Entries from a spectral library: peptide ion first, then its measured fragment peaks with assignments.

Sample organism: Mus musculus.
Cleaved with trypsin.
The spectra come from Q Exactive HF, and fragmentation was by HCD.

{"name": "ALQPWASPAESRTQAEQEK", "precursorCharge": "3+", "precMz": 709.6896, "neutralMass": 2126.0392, "peak_list": [[100.88, 4], [100.93, 4], [101.07, 53, "imm(Q)"], [102.06, 3, "imm(E)"], [110.07, 6], [125.07, 5], [129.10, 7, "y1-H2O"], [130.09, 4, "y1-NH3"], [147.11, 7, "y1"], [157.13, 29, "a2"], [159.09, 5, "imm(W)"], [185.13, 25, "b2"], [202.15, 4], [208.11, 2], [213.16, 4], [241.08, 2], [242.15, 3, "int LQ"], [256.14, 10, "int PW-CO"], [259.09, 3], [276.16, 2, "y2"], [284.14, 14, "int PW"], [313.19, 12, "b3"], [355.18, 7, "int PWA"], [395.17, 5], [404.22, 2, "y3"], [424.20, 2], [442.21, 8, "int PWAS"], [533.26, 2, "y4"], [538.77, 5, "y9^2"], [546.29, 2], [605.63, 15, "y16^3"], [612.85, 2], [642.31, 21], [685.35, 2], [685.68, 4], [687.34, 25, "y12^2"], [692.36, 3], [700.86, 3], [701.84, 3], [727.90, 2], [730.85, 22, "y13^2"], [757.36, 3, "y14-H2O^2"], [766.37, 27, "y14^2"], [791.42, 2], [791.92, 3], [796.87, 3], [834.89, 4], [855.47, 4], [855.96, 4], [859.41, 17, "y15^2"], [862.92, 2], [898.93, 7, "y16-H2O^2"], [899.43, 8, "y16-NH3^2"], [907.94, 100, "y16^2"], [926.44, 4, "b17^2"], [962.96, 2, "y17-H2O^2"], [963.46, 9, "y17-NH3^2"], [995.50, 2], [1076.53, 3, "y9"], [1373.66, 10, "y12"], [1411.66, 3], [1460.69, 4, "y13"], [1461.72, 4], [1531.73, 6, "y14"]]}
Assignment confidence: 0.99

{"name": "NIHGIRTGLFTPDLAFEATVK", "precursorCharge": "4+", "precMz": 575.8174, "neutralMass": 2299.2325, "peak_list": [[110.07, 15, "imm(H)"], [120.08, 77, "imm(F)"], [129.10, 8, "y1-H2O"], [130.09, 6, "y1-NH3"], [136.08, 6], [147.11, 14, "y1"], [157.13, 4], [191.12, 12, "int AF-CO"], [200.14, 28, "a2"], [213.09, 38, "int PD"], [219.11, 7, "int AF"], [228.13, 5, "b2"], [246.18, 11, "y2"], [249.12, 10, "int FT"], [277.12, 11, "int FE"], [280.17, 11], [284.12, 6], [314.13, 10, "int TPD"], [326.17, 11, "int PDL"], [347.18, 10, "b3-H2O"], [347.23, 11, "y3"], [347.69, 11, "y6^2"], [348.15, 7], [348.20, 6], [365.19, 17, "b3"], [418.27, 26, "y4"], [425.24, 5, "b8^2"], [431.19, 9], [441.75, 8], [449.20, 6, "int FEAT"], [481.78, 16, "b9^2"], [483.27, 5], [492.28, 16], [529.30, 6, "y5-H2O"], [530.26, 7], [545.79, 5, "y10^2"], [547.31, 41, "y5"], [555.32, 30, "b10^2"], [583.83, 9], [589.31, 4], [596.83, 16, "b11-H2O^2"], [598.32, 37], [605.84, 65, "b11^2"], [654.86, 6], [676.37, 5, "y6-H2O"], [694.38, 87, "y6"], [702.87, 9, "b13-H2O^2"], [703.37, 12, "b13-NH3^2"], [711.88, 100, "b13^2"], [754.94, 5], [765.42, 44, "y7"], [768.42, 16, "b14^2"], [803.94, 7, "b15^2"], [846.48, 5], [878.50, 10, "y8"], [962.56, 9, "b9"], [993.52, 7, "y9"], [1001.54, 4], [1058.57, 20], [1109.63, 10, "b10"], [1192.65, 5, "b11-H2O"], [1195.62, 12], [1210.68, 13, "b11"], [1422.75, 5, "b13"]]}
Assignment confidence: 0.99

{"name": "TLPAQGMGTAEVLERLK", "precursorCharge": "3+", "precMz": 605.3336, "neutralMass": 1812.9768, "peak_list": [[101.07, 20, "imm(Q)"], [102.06, 8, "imm(E)"], [110.07, 4], [120.08, 8], [129.10, 8, "y1-H2O"], [130.09, 5, "y1-NH3"], [136.08, 6], [141.10, 20, "int PA-CO"], [142.12, 2], [143.12, 5], [147.11, 10, "y1"], [169.10, 20, "int PA"], [169.13, 3], [183.15, 4], [186.12, 3], [187.14, 100, "a2"], [200.10, 3, "int AQ"], [215.14, 19, "b2"], [244.17, 3], [257.12, 3, "int AQG"], [269.16, 3], [297.16, 17, "int PAQ"], [329.72, 4, "y5^2"], [348.66, 3], [354.18, 6, "int PAQG"], [379.25, 3, "y6^2"], [409.22, 6], [416.30, 6, "y3"], [443.77, 3, "y7^2"], [485.22, 4, "int PAQGM"], [528.29, 3], [533.96, 28, "y15^3"], [545.34, 12, "y4"], [558.33, 4, "y10^2"], [599.67, 3], [600.00, 3], [623.85, 3, "y11^2"], [625.28, 5], [652.36, 16, "y12^2"], [658.43, 24, "y5"], [670.83, 3], [689.37, 3], [696.31, 3], [698.87, 3], [707.38, 9, "y13-H2O^2"], [707.88, 24, "y13-NH3^2"], [714.32, 4], [716.39, 18, "y13^2"], [727.39, 4], [734.39, 3], [751.90, 23, "y14^2"], [757.50, 14, "y6"], [791.43, 4, "y15-H2O^2"], [791.92, 6, "y15-NH3^2"], [800.43, 45, "y15^2"], [825.36, 3], [843.37, 9], [886.54, 11, "y7"], [942.44, 3], [957.57, 9, "y8"], [1058.62, 4, "y9"], [1115.64, 15, "y10"], [1246.69, 4, "y11"], [1303.71, 12, "y12"]]}
Assignment confidence: 0.99

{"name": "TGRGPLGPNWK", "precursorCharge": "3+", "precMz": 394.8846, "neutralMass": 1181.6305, "peak_list": [[110.07, 3], [115.09, 5], [126.09, 8], [127.09, 13, "int GP-CO"], [129.10, 14, "y1-H2O"], [130.09, 9, "y1-NH3"], [141.07, 5, "b2-H2O"], [147.11, 14, "y1"], [155.08, 9, "int GP"], [159.08, 6, "b2"], [159.09, 13, "imm(W)"], [170.61, 10], [186.60, 4, "b4^2"], [198.62, 5], [212.10, 15, "int PN"], [212.13, 35], [214.48, 4], [214.50, 3], [221.13, 39], [226.12, 20, "b5-H2O^2"], [227.15, 8], [234.64, 12], [235.13, 12, "b5^2"], [254.63, 8], [255.16, 5], [255.66, 8], [268.67, 7], [269.12, 6, "int GPN"], [271.15, 5, "int GRG"], [272.65, 33, "y4^2"], [277.67, 100], [282.67, 15, "b6-H2O^2"], [297.18, 14], [301.16, 13, "y5^2"], [306.19, 14], [311.18, 7, "b7-H2O^2"], [315.18, 6, "b3"], [316.18, 11], [333.19, 28, "y2"], [340.21, 11], [344.20, 4, "a4"], [354.19, 8, "b4-H2O"], [372.20, 18, "b4"], [385.23, 28], [427.21, 12], [430.21, 6, "y3-NH3"], [438.18, 2], [447.24, 20, "y3"], [453.30, 6], [455.21, 6, "int GPNW"], [481.29, 9], [538.31, 3], [541.30, 12, "y10^2"], [541.80, 13, "y10^2 iso1"], [544.29, 31, "y4"], [554.34, 11, "a6"], [582.34, 12, "b6"], [584.29, 2, "y5-NH3"], [601.31, 64, "y5"], [611.36, 3, "a7"], [639.36, 14, "b7"], [714.39, 9, "y6"], [749.41, 5], [907.49, 2]]}
Assignment confidence: 0.99